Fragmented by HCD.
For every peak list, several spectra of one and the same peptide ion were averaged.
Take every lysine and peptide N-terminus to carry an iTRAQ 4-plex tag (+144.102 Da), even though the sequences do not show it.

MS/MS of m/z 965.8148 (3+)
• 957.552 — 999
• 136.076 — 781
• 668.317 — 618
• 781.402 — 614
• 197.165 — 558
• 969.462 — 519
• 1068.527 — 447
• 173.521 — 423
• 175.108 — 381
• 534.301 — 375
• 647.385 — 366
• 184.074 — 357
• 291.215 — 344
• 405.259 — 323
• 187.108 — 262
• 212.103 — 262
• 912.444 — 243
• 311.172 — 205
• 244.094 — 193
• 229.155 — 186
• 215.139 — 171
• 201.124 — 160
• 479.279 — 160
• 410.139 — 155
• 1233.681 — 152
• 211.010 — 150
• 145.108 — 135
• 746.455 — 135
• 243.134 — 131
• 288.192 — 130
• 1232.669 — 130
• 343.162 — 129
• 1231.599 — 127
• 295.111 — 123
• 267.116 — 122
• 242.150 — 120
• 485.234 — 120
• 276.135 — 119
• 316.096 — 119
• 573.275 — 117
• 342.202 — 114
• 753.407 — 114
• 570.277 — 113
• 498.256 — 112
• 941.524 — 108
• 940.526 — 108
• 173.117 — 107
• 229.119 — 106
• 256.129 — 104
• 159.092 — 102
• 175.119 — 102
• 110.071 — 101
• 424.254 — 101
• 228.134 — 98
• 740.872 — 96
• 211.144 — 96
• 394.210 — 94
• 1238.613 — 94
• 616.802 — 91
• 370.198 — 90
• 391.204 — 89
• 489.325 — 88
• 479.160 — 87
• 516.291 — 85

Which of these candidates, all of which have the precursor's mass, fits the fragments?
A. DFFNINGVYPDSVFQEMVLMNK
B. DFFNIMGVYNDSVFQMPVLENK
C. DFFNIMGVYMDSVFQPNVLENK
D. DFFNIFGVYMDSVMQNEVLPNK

C
Series b and y, matched ions: 4 for A, 11 for B, 14 for C and 6 for D.

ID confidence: secure
Fragment matches:
mz,ion
957.552,y_7
136.076,Y immonium
668.317,b_4
781.402,b_5
969.462,b_7
1068.527,b_8
534.301,y_3
647.385,y_4
291.215,y_1
405.259,y_2
187.108,internal SV
212.103,internal PN
912.444,b_6
311.172,internal PNV
244.094,internal EN
215.139,internal LE-28
479.279,y_7^2
410.139,internal YMD
1233.681,y_9 iso1
145.108,intact tag
746.455,y_5
243.134,internal LE
1232.669,y_9
1231.599,b_9
295.111,internal YM
267.116,internal YM-28
276.135,internal FQ
342.202,internal VLE
753.407,a_5
941.524,y_7-17 iso1
940.526,y_7-17
424.254,internal PNVL
228.134,internal NI
516.291,y_3-18